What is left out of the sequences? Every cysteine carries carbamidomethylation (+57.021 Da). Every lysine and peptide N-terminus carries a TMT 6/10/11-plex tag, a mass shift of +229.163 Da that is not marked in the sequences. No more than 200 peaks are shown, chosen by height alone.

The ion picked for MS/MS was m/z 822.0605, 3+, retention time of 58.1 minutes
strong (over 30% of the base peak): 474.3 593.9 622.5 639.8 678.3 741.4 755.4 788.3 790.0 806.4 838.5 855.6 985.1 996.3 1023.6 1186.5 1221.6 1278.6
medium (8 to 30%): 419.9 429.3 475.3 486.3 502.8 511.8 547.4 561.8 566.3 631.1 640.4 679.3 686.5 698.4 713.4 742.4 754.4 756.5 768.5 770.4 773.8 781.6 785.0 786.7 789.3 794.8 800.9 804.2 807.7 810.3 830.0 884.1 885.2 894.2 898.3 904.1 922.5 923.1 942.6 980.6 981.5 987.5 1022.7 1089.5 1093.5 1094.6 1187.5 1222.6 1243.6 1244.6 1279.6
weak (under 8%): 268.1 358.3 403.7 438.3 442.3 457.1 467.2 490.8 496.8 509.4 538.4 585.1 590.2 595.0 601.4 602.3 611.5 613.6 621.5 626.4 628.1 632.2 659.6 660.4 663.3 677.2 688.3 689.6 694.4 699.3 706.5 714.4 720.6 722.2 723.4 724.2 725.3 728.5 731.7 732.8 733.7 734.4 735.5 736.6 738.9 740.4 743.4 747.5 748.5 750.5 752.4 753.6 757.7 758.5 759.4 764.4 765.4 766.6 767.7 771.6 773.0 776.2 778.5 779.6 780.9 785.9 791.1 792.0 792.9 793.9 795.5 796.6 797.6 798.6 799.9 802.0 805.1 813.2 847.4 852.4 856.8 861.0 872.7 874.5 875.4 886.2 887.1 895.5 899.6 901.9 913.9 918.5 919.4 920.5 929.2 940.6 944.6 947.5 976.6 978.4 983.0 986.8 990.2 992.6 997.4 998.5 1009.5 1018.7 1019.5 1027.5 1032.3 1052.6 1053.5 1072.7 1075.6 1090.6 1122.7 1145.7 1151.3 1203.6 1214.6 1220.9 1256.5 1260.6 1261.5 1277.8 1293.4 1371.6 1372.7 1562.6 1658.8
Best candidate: GAAGPDGPP(+15.99)GAQGPP(+15.99)GLQGM(+15.99)P(+15.99)GER 0.60
Neutral mass: 2463.160 Da
Explained peaks: 358.3 b2+ | 429.3 b3+ | 474.3 y4+ | 475.3 y4+ iso1 | 486.3 b4+ | 547.4 b11++ | 593.9 y11++ | 622.5 y12++ | 631.1 b13-H2O++ | 639.8 b13++ | 678.3 y6+ | 679.3 y6+ iso1 | 686.5 y13++ | 698.4 b6+ | 699.3 b6+ iso1 | 741.4 y15-H2O++ | 755.4 b7+ | 756.5 b7+ iso1 | 773.8 b16++ | 788.3 y7-H2O+ | 806.4 y7+ | 830.0 b17++ | 852.4 b8+ | 855.6 y17++ | 884.1 y18++ | 894.2 b18++ | 919.4 y8+ | 922.5 b19++ | 996.3 b20++ | 1022.7 b10+ | 1075.6 b11-H2O+ | 1089.5 y10+ | 1090.6 y10+ iso1 | 1093.5 b11+ | 1094.6 b11+ iso1 | 1186.5 y11+ | 1187.5 y11+ iso1 | 1221.6 b12+ | 1222.6 b12+ iso1 | 1243.6 y12+ | 1244.6 y12+ iso1 | 1278.6 b13+ | 1279.6 b13+ iso1 | 1371.6 y13+ | 1372.7 y13+ iso1 | 1658.8 b17+

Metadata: The sample comes from Mus musculus. Digestion was done with trypsin. Mass spectrometer Orbitrap Fusion Lumos, fragmentation CID. MS2 resolution: low (0.5 m/z tolerance).